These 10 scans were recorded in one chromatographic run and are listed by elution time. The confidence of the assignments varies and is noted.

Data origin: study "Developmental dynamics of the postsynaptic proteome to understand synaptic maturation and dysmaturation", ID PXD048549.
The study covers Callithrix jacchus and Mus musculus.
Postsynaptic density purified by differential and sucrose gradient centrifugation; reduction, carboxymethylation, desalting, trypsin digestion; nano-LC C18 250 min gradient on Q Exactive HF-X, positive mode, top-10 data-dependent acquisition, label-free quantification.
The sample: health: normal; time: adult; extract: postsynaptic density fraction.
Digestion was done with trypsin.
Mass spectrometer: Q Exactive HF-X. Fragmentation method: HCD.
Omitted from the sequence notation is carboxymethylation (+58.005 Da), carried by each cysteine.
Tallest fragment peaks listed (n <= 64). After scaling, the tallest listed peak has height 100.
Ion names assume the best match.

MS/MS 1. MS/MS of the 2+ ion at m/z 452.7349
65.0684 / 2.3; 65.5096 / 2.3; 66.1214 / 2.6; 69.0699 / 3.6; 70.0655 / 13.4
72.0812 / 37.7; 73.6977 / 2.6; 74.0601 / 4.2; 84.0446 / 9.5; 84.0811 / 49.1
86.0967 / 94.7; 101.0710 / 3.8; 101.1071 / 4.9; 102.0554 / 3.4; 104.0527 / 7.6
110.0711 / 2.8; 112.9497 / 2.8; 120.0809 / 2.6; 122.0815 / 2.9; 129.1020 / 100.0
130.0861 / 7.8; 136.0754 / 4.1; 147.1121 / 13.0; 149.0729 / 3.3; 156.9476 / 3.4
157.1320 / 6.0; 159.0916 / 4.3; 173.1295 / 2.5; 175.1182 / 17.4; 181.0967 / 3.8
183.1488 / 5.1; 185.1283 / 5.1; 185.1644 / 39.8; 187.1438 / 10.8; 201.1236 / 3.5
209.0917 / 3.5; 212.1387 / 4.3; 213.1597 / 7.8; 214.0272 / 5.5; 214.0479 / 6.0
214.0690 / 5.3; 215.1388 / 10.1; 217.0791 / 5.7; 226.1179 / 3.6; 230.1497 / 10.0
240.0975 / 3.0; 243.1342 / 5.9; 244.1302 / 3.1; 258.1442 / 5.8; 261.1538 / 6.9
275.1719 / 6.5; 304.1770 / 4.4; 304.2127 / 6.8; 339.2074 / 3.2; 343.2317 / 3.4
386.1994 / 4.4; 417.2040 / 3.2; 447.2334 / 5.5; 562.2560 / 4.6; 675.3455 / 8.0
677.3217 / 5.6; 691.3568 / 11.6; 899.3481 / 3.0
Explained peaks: no ion series assigned
Proposed sequence: unidentified
Observed mass: 903.455 Da

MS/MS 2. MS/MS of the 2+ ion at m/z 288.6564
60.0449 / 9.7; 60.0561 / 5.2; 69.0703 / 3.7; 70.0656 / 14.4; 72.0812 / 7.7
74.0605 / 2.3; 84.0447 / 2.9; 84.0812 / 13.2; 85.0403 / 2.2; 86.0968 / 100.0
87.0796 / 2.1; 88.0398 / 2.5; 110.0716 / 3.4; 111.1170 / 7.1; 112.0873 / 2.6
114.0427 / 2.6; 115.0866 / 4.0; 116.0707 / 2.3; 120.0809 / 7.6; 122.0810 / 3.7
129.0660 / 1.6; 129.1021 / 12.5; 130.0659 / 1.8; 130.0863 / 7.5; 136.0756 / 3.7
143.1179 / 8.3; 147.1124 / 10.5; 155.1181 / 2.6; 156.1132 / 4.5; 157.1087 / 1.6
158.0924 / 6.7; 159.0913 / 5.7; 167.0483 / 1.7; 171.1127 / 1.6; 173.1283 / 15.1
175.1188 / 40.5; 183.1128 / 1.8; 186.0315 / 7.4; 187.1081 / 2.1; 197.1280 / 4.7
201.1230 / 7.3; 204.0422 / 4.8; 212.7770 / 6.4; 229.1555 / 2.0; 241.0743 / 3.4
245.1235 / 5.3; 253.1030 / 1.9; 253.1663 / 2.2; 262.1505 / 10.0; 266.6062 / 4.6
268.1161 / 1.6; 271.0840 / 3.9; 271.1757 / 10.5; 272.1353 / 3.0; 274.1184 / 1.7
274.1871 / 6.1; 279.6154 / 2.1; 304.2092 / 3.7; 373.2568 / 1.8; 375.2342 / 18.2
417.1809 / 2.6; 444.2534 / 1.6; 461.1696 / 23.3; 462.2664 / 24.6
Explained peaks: no ion series assigned
Proposed sequence: unassigned
Observed mass: 575.298 Da

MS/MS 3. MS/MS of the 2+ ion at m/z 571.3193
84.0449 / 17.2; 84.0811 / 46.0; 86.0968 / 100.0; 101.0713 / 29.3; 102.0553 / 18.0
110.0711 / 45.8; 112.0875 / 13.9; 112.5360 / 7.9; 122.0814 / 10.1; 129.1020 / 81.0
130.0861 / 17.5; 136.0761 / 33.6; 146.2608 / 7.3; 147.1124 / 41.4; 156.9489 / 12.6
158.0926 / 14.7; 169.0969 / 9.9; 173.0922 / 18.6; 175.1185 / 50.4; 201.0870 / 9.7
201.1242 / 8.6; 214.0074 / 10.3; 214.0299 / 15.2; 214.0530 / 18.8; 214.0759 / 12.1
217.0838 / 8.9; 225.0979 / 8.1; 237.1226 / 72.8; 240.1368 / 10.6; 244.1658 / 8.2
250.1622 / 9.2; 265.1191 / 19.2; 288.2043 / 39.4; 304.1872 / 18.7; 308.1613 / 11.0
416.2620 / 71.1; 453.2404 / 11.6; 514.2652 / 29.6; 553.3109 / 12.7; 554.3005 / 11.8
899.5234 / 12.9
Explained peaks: no ion series assigned
Proposed sequence: no confident match
Observed mass: 1140.624 Da

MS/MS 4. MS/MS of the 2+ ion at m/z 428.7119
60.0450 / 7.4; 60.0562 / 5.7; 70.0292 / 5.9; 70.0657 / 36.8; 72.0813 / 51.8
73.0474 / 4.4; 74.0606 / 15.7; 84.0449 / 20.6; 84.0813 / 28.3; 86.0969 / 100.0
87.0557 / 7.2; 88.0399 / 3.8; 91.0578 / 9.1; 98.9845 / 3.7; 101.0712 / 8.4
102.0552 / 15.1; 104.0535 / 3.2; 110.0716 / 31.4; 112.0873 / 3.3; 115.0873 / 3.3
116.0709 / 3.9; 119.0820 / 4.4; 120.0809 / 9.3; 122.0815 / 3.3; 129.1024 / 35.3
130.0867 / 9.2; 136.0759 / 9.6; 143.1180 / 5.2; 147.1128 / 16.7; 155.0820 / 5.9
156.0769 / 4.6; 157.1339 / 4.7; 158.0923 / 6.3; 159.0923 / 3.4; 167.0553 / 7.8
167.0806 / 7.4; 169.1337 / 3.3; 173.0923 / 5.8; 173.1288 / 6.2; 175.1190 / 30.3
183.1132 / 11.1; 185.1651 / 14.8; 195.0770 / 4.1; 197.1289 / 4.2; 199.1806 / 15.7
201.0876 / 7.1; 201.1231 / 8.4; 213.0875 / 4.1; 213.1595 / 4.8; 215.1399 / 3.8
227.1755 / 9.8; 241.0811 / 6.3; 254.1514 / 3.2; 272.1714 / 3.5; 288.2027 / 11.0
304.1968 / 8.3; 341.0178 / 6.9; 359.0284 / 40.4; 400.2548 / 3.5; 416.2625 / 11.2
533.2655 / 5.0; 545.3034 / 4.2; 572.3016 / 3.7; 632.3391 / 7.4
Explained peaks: {"84.0449": "a1", "86.0969": "Imm-L/I", "101.0712": "Imm-Q", "102.0552": "Imm-E", "112.0873": "Imm-R-NH3", "158.0923": "y1-NH3", "175.1190": "y1", "213.0875": "a2", "241.0811": "b2", "288.2027": "y2", "416.2625": "y3", "545.3034": "y4"}
Proposed sequence: [-17.0265]-QEAEQLR (65%)
Observed mass: 855.409 Da

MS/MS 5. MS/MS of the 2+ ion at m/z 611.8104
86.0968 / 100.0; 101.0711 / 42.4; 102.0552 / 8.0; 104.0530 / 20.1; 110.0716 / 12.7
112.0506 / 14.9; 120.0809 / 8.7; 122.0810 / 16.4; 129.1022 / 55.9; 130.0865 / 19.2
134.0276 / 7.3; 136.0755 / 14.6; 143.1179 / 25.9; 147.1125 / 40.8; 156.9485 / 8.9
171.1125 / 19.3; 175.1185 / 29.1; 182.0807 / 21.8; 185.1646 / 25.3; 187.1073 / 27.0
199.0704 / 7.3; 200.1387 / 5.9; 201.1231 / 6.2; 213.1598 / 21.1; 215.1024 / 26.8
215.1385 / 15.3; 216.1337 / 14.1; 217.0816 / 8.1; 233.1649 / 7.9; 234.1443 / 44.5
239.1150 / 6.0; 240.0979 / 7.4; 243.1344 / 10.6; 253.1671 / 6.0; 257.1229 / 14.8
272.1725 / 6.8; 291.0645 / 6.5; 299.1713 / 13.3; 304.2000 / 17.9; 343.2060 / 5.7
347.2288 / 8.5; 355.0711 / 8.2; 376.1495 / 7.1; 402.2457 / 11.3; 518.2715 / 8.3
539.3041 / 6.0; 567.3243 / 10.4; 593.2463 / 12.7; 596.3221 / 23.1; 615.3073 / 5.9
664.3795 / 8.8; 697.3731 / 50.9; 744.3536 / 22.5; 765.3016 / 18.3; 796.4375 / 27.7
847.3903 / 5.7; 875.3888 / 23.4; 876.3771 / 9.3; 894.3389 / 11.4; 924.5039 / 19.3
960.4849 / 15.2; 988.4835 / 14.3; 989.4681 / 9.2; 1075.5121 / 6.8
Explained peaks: no ion series assigned
Proposed sequence: no confident match
Observed mass: 1221.606 Da

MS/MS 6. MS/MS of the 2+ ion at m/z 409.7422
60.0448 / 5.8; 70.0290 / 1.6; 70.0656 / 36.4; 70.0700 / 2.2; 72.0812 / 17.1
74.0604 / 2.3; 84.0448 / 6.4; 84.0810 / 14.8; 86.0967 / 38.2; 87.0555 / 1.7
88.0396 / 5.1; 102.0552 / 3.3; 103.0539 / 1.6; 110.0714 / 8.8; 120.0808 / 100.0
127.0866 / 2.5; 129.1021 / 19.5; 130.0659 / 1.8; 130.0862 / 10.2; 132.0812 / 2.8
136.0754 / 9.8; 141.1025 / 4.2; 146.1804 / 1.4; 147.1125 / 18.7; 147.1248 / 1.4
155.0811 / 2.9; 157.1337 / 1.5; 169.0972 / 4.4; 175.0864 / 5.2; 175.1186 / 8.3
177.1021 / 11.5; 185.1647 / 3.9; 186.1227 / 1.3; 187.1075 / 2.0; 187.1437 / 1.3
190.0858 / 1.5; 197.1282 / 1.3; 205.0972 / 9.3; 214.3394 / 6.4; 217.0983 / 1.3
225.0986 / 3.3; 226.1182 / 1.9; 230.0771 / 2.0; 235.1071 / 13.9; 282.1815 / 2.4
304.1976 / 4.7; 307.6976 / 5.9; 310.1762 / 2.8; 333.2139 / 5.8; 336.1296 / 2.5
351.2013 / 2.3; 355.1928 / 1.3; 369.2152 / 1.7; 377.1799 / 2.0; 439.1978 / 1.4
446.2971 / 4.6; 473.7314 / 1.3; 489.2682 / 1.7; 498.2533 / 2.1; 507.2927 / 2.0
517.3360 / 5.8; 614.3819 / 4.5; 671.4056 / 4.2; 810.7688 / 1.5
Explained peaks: {"60.0448": "Imm-S", "70.0656": "Imm-P", "72.0812": "Imm-V", "84.0810": "Imm-K-NH3", "86.0967": "Imm-L/I", "120.0808": "Imm-F", "127.0866": "int(GP-CO)", "129.1021": "y1-H2O", "130.0862": "y1-NH3", "141.1025": "int(PA-CO)", "147.1125": "y1", "155.0811": "int(GP)", "169.0972": "int(PA)", "177.1021": "a2", "187.1075": "int(SV)", "205.0972": "b2", "226.1182": "int(GPA)", "282.1815": "int(PAL)", "307.6976": "y6^2", "333.2139": "y3", "369.2152": "int(PALS)", "446.2971": "y4", "517.3360": "y5", "614.3819": "y6", "671.4056": "y7"}
Proposed sequence: FGPALSVK (90%)
Calculated mass: 817.4698 Da | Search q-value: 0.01 | Observed mass: 817.470 Da | Order taken from the database: S6-V7

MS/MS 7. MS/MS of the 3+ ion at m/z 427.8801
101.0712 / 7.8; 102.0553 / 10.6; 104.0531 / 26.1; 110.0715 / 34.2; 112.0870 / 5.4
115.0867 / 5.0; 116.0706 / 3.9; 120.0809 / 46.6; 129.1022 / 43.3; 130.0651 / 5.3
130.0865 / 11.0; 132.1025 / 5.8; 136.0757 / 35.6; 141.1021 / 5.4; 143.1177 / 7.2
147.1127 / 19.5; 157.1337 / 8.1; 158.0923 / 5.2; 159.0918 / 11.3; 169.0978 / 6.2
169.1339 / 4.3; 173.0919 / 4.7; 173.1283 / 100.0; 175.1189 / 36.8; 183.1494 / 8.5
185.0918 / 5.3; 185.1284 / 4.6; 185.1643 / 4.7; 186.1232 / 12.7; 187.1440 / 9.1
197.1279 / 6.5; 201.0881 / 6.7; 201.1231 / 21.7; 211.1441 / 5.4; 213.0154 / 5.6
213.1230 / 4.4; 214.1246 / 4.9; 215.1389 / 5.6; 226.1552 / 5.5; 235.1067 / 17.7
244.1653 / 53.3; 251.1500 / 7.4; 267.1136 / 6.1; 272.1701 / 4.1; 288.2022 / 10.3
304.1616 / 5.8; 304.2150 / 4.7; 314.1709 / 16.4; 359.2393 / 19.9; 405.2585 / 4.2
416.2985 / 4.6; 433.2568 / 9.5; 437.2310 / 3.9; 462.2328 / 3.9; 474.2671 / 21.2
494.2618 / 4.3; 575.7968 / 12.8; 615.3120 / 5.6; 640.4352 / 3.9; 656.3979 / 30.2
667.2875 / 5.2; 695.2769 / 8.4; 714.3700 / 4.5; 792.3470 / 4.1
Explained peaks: {"102.0553": "Imm-E", "104.0531": "Imm-M", "112.0870": "Imm-R-NH3", "136.0757": "Imm-Y", "158.0923": "y1-NH3", "175.1189": "y1", "267.1136": "a2", "288.2022": "y2", "359.2393": "y3", "474.2671": "y4", "494.2618": "y8^2", "575.7968": "y9^2", "667.2875": "a5", "695.2769": "b5"}
Proposed sequence: MYRDELDALR (98%)
Calculated mass: 1280.6183 Da | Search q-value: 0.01 | Observed mass: 1280.618 Da | Order taken from the database: R3-E5

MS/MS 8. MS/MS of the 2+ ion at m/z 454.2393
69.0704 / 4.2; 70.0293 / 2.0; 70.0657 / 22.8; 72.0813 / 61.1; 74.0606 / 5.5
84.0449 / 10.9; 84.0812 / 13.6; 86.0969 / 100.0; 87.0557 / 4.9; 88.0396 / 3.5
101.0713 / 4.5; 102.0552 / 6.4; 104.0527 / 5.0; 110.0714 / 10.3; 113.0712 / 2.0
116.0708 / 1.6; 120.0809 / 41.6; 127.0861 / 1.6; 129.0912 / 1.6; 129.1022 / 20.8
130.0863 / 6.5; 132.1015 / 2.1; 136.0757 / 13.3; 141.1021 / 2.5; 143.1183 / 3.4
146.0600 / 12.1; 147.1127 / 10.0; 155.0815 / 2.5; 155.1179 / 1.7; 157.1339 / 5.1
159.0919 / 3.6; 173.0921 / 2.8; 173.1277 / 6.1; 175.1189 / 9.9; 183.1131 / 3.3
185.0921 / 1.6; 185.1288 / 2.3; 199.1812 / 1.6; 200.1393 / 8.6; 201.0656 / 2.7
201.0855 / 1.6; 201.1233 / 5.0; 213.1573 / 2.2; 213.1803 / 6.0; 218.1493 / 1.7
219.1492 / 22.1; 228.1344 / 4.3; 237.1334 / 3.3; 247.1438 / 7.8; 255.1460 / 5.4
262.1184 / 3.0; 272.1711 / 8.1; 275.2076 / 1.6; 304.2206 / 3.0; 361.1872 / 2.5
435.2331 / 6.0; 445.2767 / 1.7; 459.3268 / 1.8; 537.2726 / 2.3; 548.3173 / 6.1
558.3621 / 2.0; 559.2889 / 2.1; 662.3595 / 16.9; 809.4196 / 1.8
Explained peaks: no ion series assigned
Proposed sequence: unidentified
Observed mass: 906.464 Da

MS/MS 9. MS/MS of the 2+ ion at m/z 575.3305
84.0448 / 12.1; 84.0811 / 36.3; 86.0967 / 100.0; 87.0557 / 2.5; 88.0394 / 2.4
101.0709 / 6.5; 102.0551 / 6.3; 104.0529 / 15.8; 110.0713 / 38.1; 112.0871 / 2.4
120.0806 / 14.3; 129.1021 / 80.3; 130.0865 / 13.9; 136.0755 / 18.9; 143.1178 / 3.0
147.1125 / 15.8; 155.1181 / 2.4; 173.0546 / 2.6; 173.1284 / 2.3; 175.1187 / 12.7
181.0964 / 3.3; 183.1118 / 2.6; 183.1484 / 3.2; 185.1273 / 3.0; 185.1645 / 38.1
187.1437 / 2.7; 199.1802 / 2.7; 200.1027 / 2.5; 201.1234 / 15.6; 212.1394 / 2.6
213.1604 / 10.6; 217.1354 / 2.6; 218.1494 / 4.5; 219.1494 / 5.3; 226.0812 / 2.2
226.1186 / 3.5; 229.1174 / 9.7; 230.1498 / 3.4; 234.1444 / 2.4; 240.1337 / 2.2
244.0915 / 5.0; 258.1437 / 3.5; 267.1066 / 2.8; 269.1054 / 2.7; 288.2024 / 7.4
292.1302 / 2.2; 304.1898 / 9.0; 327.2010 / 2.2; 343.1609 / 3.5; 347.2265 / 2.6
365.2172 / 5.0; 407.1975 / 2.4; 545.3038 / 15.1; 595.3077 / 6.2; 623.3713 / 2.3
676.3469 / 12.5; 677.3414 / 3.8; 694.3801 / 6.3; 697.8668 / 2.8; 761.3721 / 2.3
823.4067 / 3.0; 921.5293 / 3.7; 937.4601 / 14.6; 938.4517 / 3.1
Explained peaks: no ion series assigned
Proposed sequence: none found
Observed mass: 1148.646 Da

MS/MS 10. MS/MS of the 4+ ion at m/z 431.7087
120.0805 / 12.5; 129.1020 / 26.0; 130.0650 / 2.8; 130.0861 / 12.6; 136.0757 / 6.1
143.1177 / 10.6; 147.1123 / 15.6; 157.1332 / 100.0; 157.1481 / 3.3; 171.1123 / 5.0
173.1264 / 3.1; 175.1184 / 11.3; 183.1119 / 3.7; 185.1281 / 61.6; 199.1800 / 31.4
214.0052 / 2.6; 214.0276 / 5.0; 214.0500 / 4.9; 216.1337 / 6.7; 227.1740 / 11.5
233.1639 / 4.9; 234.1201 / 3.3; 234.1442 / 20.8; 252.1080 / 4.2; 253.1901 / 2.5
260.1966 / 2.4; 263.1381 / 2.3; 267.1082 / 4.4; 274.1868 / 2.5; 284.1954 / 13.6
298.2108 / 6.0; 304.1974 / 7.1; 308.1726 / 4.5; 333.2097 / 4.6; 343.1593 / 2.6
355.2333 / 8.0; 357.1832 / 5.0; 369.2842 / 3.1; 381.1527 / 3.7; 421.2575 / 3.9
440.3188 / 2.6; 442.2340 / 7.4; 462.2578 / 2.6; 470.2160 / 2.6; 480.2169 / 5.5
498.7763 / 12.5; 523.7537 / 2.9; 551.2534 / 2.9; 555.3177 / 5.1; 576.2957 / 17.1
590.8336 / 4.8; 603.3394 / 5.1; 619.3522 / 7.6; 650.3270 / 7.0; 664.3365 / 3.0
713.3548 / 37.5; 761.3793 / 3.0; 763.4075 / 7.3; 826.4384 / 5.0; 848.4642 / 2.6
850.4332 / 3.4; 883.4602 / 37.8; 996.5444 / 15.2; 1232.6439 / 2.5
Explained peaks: no ion series assigned
Proposed sequence: not identified
Observed mass: 1722.806 Da